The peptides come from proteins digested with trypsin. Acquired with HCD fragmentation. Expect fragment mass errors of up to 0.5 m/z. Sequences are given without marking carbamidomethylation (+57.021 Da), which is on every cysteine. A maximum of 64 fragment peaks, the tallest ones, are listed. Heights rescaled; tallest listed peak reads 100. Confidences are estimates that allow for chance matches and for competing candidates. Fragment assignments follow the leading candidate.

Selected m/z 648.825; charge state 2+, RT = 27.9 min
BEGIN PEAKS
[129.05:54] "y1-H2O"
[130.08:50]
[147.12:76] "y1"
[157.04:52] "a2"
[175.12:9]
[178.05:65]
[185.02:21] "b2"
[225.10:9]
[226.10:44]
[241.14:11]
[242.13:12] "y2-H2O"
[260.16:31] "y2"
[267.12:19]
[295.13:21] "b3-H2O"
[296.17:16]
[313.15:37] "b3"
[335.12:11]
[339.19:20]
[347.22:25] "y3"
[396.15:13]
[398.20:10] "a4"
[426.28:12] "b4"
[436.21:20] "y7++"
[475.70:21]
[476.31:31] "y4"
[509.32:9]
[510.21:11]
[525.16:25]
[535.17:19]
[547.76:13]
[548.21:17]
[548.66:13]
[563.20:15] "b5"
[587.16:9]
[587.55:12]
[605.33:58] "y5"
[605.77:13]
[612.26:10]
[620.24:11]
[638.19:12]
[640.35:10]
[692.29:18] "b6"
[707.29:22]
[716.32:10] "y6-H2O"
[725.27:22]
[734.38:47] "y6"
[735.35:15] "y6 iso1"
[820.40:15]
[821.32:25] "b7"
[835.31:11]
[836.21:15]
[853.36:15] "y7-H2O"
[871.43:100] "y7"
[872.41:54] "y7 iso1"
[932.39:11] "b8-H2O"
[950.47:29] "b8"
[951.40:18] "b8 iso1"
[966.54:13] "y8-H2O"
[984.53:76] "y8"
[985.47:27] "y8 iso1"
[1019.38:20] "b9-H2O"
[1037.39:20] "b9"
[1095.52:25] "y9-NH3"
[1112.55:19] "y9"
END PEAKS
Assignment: SPQLHEEESLK
Posterior probability: 99%
Monoisotopic mass: 1295.6357 Da
Explained intensity: 65%
Backbone bonds with an ion: 9 of 10
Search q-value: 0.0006
Neutral mass: 1295.635 Da